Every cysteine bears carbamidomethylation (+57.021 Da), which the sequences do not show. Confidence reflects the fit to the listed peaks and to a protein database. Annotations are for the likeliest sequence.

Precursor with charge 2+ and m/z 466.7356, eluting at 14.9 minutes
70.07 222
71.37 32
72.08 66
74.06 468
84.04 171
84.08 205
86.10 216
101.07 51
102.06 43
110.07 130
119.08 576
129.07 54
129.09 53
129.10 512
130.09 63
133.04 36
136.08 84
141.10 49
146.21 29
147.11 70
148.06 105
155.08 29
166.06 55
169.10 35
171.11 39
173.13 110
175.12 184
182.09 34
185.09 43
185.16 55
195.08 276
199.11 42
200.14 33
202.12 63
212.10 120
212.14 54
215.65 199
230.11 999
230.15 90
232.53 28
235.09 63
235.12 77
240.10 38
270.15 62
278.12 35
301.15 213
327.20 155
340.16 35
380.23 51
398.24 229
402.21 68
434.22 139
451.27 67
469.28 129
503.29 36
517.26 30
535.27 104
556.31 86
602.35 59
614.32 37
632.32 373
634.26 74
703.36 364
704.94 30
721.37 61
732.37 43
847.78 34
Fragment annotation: 148.06: y1; 235.09: y2; 434.22: y4; 535.27: y5; 632.32: y6; 703.36: y7; 230.11: b2; 301.15: b3; 517.26: y5-H2O; 614.32: y6-H2O; 212.10: b2-H2O; 74.06: a1; 202.12: a2; 270.15: int. APT; 327.20: int. PTK; 398.24: int. APTK; 70.07: immonium P; 84.04: immonium E-H2O; 84.08: immonium K-NH3; 101.07: immonium Q; 102.06: immonium E
Sequences that fit: {"TQAPTKASE": "99%"}
Modified residues: none | Molecular formula: C38H65N11O16 | Monoisotopic mass: 931.4611 Da | Mass error: -4.7 ppm | Explained intensity: 50% | Bonds covered: 6 of 8 | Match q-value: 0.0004 | Species: Homo sapiens | Measured neutral mass: 931.457 Da | Order not fixed by the main ion series: T1-Q2, K6-A7

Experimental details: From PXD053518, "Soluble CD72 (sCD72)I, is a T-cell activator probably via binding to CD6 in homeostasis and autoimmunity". In terms of species, the sample is from Homo sapiens. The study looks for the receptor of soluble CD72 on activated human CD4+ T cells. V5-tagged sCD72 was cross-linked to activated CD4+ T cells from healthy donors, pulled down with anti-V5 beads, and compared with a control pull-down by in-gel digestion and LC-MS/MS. Recorded for this sample: material: activated CD4+ T cells; clinical group: healthy; extract: anti-V5 immunoprecipitation, in-gel tryptic digest. Digested with trypsin. For these measurements the instrument was Q Exactive HF and fragmentation was done by HCD.